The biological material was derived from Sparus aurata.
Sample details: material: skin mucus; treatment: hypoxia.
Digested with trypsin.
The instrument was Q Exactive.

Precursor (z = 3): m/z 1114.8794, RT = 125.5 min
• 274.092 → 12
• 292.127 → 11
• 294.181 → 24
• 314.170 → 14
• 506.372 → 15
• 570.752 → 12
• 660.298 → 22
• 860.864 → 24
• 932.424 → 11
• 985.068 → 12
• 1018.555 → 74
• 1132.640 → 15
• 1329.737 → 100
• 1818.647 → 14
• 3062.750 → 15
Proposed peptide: AEISC(+57.02)VDNKDGTC(+57.02)SVTYLPTLPGDYNILVK 60%
Assigned peaks:
- 1018.555: y9
- 1329.737: y12
- 314.170: b3
- 660.298: b6
- 860.864: b16-NH3++